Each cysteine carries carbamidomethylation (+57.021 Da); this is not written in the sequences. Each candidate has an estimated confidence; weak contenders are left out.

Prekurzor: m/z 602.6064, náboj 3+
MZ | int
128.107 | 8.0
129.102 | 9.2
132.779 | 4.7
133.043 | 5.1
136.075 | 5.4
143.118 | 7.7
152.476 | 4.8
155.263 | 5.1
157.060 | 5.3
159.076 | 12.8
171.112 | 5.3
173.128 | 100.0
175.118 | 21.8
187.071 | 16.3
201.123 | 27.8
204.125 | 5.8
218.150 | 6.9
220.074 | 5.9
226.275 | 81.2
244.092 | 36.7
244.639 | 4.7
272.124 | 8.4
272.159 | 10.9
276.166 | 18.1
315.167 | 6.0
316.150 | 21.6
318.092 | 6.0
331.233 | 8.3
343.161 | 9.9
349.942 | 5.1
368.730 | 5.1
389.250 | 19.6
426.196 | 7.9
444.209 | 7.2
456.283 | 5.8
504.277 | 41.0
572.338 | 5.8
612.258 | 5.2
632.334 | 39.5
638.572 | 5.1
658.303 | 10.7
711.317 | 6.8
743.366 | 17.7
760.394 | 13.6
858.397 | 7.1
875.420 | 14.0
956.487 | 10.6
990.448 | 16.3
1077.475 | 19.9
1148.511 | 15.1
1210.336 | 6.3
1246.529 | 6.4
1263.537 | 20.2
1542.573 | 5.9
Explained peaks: 175.12 is y1 +R, 276.17 is y2 +T, 389.25 is y3 +I, 504.28 is y4 +D, 632.33 is y5 +Q, 760.39 is y6 +Q, 875.42 is y7 +D, 990.45 is y8 +D, 1077.48 is y9 +S, 1148.51 is y10 +A, 1263.54 is y11 +D, 201.12 is b2 +SI, 316.15 is b3 +D, 444.21 is b5 +AG, 658.30 is b7 +VD, 743.37 is y6-NH3, 858.40 is y7-NH3, 426.20 is b5-H2O, 173.13 is a2, 159.08 is int(AS), 187.07 is int(DA), 244.09 is int(DQ), 272.12 is int(GVD), 318.09 is int(SDD), 343.16 is int(DAGV)
Rank 1: SIDAGVDASDDQQDITR
Estimated confidence: fairly confident
Other possibilities: none
PTMs: none | Elemental formula: C71H116N22O33 | Monoisotopic mass: 1804.8075 Da | Mass error: -5.6 ppm | Explained intensity: 67% | Bonds covered: 14 of 16 | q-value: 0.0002 | Residues whose order the peaks leave open: S1-I2, A4-G5

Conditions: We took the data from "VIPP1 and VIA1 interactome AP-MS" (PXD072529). The study covers Synechocystis sp. PCC 6803 and Chlamydomonas reinhardtii. Sample conditions: extract: co-immunoprecipitation eluate, in-gel trypsin digest. The peptides result from digestion with trypsin. Note that fragmentation was by HCD.